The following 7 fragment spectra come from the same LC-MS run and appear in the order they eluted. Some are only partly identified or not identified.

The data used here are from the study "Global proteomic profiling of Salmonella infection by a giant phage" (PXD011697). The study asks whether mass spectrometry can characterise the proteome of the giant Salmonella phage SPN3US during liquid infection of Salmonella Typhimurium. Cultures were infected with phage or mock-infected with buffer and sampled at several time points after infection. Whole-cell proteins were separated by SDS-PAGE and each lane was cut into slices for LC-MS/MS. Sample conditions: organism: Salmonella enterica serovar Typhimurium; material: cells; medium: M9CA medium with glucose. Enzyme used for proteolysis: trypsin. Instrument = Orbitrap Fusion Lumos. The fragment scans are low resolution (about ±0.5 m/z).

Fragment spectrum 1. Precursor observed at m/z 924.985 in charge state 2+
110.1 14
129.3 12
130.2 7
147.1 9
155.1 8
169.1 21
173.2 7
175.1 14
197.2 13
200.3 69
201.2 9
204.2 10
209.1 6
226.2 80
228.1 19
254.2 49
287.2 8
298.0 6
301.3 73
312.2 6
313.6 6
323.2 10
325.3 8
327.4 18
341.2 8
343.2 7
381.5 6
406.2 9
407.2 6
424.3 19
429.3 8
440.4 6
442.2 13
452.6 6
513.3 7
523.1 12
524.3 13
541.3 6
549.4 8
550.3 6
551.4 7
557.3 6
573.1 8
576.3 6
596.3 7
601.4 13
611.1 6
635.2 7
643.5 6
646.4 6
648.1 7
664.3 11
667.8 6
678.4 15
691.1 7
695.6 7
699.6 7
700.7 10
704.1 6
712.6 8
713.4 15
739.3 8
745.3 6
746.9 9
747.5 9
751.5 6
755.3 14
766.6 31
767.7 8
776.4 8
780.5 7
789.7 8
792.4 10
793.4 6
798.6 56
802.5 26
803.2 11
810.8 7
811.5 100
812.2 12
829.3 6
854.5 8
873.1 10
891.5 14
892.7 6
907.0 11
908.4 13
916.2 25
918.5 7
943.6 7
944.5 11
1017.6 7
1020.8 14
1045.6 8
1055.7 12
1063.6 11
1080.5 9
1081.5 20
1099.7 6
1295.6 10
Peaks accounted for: -
Possible peptides: unassigned

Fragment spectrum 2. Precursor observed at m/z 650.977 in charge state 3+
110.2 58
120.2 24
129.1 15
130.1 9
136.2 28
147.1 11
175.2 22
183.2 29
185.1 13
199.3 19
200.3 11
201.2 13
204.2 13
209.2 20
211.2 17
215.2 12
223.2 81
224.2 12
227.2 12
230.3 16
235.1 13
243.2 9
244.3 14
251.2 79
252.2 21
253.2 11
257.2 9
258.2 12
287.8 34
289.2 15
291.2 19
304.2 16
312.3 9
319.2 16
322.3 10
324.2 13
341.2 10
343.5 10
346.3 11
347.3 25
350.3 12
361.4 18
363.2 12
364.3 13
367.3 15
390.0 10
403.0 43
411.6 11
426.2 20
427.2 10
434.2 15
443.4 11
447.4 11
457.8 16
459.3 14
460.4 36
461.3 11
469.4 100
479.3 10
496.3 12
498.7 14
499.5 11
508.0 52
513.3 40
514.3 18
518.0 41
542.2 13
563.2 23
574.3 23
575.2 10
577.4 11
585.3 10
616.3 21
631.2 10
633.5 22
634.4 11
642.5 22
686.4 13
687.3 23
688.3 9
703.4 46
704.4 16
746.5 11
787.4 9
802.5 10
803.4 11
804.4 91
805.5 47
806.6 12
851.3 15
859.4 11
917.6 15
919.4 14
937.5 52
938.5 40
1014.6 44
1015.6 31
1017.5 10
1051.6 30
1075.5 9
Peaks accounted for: y(1) +R (175.2) | y(2) +N (289.2) | y(3) +H (426.2) | y(4) +S (513.3) | y(5) +W[Trp->Kynurenin] (703.4) | y(6) +T (804.4) | y(7) +L (917.6) | y(8) +P (1014.6) | y(8)^2+ (508.0) | b(2) +HI (251.2) | b(3) +A (322.3) | b(4) +H (459.3) | b(4)^2+ (230.3) | b(5)^2+ +D (287.8) | b(6)^2+ +F (361.4) | b(8) +TD (937.5) | b(8)^2+ (469.4) | b(9)^2+ +P (518.0) | y(4)-17 (496.3) | y(5)-17 (686.4) | y(6)-17 (787.4) | b(3)-18 (304.2) | b(8)-18 (919.4) | a(2) (223.2) | b(8)-18^2+ or y(11)^3+ (460.4) | b(5) or b(10)^2+ (574.3) | imm. H (110.2) | imm. F (120.2) | y(4) iso1 (514.3) | y(5) iso1 (704.4) | y(6) iso1 (805.5) | b(8) iso1 (938.5) | y(8) iso1 (1015.6)
Possible peptides:
1) HIAHDFTDPLTW[Trp->Kynurenin]SHNR [fairly confident]
Formula: C86H123N27O26 | Share of listed intensity explained: 54% | Stretches of unproven order: H1-I2, T7-D8

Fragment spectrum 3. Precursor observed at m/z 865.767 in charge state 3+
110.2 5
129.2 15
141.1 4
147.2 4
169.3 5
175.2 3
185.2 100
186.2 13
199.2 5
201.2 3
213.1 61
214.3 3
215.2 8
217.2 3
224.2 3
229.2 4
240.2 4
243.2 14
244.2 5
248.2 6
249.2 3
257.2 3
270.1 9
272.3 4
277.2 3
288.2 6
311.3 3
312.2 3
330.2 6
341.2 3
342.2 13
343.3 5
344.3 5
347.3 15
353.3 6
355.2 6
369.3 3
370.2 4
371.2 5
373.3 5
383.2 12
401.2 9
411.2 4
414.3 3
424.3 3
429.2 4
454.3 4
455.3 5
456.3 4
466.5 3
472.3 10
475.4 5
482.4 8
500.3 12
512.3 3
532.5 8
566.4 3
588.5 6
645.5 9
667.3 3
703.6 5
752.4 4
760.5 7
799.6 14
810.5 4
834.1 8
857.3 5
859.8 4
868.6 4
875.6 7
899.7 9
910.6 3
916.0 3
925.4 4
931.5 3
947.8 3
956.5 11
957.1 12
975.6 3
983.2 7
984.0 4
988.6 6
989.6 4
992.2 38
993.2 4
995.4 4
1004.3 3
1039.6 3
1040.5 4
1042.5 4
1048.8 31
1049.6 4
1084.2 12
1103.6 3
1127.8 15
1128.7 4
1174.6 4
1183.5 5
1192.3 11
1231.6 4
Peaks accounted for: y(1) +K (147.2) | y(2) +T (248.2) | y(3) +V (347.3) | y(4) +K[Carbamidomethyl] (532.5) | y(5) +L (645.5) | y(6) +D (760.5) | y(7) +D (875.6) | y(8) +I (988.6) | y(9) +D (1103.6) | y(14)^2+ (799.6) | y(16)^2+ +AE (899.7) | y(17)^2+ +N (956.5) | y(18)^2+ +A (992.2) | y(19)^2+ +I (1048.8) | y(20)^2+ +A (1084.2) | y(21)^2+ +S (1127.8) | y(22)^2+ +E (1192.3) | b(2) +VL (213.1) | b(3) +E (342.2) | b(4) +S (429.2) | b(5) +A (500.3) | y(1)-18 (129.2) | y(3)-17 (330.2) | a(2) (185.2) | a(4) (401.2) | a(5) (472.3) | imm. H (110.2) | y(8) iso1 (989.6)
Possible peptides:
1) VLESAIANAEHNDGADIDDLK[Carbamidomethyl]VTK [leaning]

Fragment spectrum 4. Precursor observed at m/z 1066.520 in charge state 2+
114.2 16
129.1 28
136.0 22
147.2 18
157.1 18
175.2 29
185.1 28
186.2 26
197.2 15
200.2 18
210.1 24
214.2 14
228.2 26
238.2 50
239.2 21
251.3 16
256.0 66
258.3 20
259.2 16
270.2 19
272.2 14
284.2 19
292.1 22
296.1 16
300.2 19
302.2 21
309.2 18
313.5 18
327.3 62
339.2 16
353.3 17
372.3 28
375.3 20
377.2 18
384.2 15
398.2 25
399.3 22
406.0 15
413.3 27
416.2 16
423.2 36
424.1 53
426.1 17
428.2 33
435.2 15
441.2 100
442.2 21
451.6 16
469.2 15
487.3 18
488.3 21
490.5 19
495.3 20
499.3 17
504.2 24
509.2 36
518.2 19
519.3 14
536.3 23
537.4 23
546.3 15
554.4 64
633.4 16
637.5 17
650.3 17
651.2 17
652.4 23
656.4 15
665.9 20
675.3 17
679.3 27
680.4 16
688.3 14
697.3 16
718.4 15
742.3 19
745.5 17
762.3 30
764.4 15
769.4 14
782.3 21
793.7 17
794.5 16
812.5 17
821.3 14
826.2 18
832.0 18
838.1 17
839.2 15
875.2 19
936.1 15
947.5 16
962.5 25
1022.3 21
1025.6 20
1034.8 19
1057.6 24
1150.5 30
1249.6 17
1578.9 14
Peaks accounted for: y(1) +K (147.2) | y(3) +VE (375.3) | y(4) +E (504.2) | y(5) +E (633.4) | y(6) +E (762.3) | y(8) +SI (962.5) | y(10) +TS (1150.5) | y(11) +V (1249.6) | y(15) (1578.9) | b(2) +[Acetyl]-VN (256.0) | b(3) +A (327.3) | b(4) +N (441.2) | b(5) +I (554.4) | b(8) +GNS (812.5) | b(2)-18 (238.2) | b(3)-18 (309.2) | b(4)-18 (423.2) | b(4)-17 (424.1) | b(5)-18 (536.3) | a(2) (228.2) | a(7) (697.3) | prec-18^2+ (1057.6) | b(4) iso1 (442.2)
Possible peptides:
1) [Acetyl]-VNANIGNSAVTSSIEEEVEK [fairly confident]
Formula: C88H146N24O37 | Share of listed intensity explained: 34% | Stretches of unproven order: V1-N2, G6-S8, T11-S12, S13-I14, V18-E19

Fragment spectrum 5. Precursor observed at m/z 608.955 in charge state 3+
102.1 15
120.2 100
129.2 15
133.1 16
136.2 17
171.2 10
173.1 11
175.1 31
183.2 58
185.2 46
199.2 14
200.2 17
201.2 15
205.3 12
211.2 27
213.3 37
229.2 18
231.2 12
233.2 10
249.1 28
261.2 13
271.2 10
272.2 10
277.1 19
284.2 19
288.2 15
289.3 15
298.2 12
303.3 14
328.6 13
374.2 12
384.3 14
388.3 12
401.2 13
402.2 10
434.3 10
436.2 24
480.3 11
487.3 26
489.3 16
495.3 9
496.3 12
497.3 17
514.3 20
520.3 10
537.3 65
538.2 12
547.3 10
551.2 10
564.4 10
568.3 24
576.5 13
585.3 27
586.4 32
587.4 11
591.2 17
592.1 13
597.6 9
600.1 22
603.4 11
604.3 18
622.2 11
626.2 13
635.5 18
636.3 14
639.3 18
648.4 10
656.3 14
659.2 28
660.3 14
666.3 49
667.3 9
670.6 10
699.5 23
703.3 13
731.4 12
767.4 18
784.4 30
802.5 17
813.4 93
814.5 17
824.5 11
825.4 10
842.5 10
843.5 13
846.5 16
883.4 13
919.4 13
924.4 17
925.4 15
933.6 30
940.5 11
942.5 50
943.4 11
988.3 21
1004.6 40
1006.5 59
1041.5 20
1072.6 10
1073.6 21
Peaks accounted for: y(1) +R (175.1) | y(3) +FN (436.2) | y(4) +T (537.3) | y(5) +E (666.3) | y(6) +F (813.4) | y(7) +E (942.5) | y(8) +V (1041.5) | b(2) +N[Deamidated]G (173.1) | b(4) +NN (401.2) | b(5) +L (514.3) | b(7) +AA (656.3) | b(8) +Q (784.4) | b(9) +V (883.4) | y(2)-18 (271.2) | y(4)-17 (520.3) | y(5)-18 (648.4) | b(6)-17 (568.3) | b(7)-17 (639.3) | b(6) or y(9)^2+ (585.3) | imm. F (120.2) | y(4) iso1 (538.2) | y(5) iso1 (667.3) | y(6) iso1 (814.5) | y(7) iso1 (943.4)
Possible peptides:
1) N[Deamidated]GNNLAAQVEFETFNR [fairly confident]
2) NGNN[Deamidated]LAAQVEFETFNR [doubtful]
The fragments leave the site open.
Formula: C78H117N23O28 | Share of listed intensity explained: 34% | Stretches of unproven order: N1-G2, F14-N15

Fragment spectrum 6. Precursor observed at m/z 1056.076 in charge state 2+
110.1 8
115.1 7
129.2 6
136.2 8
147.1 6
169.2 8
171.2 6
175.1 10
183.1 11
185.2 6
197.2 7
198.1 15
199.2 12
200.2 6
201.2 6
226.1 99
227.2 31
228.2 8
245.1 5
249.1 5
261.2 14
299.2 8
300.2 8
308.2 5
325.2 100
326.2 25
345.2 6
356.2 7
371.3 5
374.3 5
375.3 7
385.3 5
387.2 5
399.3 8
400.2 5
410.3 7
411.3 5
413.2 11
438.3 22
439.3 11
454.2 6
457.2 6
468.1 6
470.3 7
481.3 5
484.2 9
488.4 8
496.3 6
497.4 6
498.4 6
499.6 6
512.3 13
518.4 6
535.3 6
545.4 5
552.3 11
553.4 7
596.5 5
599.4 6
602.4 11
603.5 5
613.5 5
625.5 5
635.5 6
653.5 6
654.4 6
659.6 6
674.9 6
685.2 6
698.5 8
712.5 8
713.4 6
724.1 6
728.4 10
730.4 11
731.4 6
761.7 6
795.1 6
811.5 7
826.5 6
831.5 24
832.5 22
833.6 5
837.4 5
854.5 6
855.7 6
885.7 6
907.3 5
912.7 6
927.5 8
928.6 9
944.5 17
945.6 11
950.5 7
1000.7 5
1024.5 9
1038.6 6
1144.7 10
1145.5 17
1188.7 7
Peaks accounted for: y(1) +K (147.1) | y(2) +N (261.2) | y(3) +L (374.3) | y(4) +N (488.4) | y(5) +N (602.4) | y(6) +Q (730.4) | y(7) +T (831.5) | y(8) +L (944.5) | y(10) +SL (1144.7) | b(2) +[Delta:H(2)C(2)]-AQ (226.1) | b(3) +V (325.2) | b(4) +I (438.3) | b(5) +N (552.3) | b(6) +T (653.5) | b(8) +NS (854.5) | y(1)-18 (129.2) | y(3)-18 (356.2) | y(4)-18 (470.3) | y(6)-18 (712.5) | y(8)-17 (927.5) | b(3)-17 (308.2) | b(5)-17 (535.3) | b(6)-18 (635.5) | b(9)-17 (950.5) | a(2) (198.1) | a(4) (410.3) | a(8) (826.5) | y(5) iso1 (603.5) | y(6) iso1 (731.4) | y(8) iso1 (945.6)
Possible peptides:
1) [Delta:H(2)C(2)]-AQVINTNSLSLLTQNNLNK [tentative]
2) [Delta:H(2)C(2)]-AQVINTNSLSLITQNNINK [doubtful]
These differ only by I and L, which have the same mass.

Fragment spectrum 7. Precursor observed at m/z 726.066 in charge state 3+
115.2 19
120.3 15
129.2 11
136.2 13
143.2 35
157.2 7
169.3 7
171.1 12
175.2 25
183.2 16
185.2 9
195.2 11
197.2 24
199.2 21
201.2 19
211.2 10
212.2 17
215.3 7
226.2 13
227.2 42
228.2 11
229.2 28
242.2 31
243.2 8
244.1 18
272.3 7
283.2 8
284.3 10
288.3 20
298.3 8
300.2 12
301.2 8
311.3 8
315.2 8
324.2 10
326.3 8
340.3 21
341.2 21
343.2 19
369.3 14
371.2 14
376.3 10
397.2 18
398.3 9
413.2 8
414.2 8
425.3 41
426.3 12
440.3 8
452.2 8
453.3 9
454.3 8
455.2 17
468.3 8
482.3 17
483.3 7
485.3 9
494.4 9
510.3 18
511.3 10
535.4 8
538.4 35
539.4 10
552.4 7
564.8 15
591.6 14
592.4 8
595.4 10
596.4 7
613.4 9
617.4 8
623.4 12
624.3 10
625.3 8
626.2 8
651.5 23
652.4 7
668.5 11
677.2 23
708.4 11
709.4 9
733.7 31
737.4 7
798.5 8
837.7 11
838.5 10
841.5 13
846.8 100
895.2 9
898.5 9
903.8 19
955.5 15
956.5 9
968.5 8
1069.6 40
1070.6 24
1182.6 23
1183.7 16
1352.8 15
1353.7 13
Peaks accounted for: y(1) +R (175.2) | y(2) +I (288.3) | y(3) +H (425.3) | y(4) +L (538.4) | y(5) +L (651.5) | y(5)^2+ (326.3) | y(6) +W[Trp->Kynurenin] (841.5) | y(7) +N (955.5) | y(8) +N (1069.6) | y(8)^2+ (535.4) | y(9) +I (1182.6) | y(11) +GL (1352.8) | y(11)^2+ (677.2) | y(12)^2+ +L (733.7) | y(14)^2+ +PE (846.8) | y(15)^2+ +N (903.8) | b(2) +AA (143.2) | b(3) +V (242.2) | b(4) +E (371.2) | b(5) +N (485.3) | b(13)^2+ (668.5) | y(1)-18 (157.2) | b(5)-17 (468.3) | a(2) (115.2) | a(4) (343.2) | y(3) iso1 (426.3) | y(4) iso1 (539.4) | y(5) iso1 (652.4) | y(7) iso1 (956.5) | y(8) iso1 (1070.6) | y(9) iso1 (1183.7) | y(11) iso1 (1353.7)
Possible peptides:
1) AAVENPELGLINNW[Trp->Kynurenin]LLHIR [fairly confident]
Formula: C98H158N28O28 | Share of listed intensity explained: 46% | Stretches of unproven order: P6-E7, G9-L10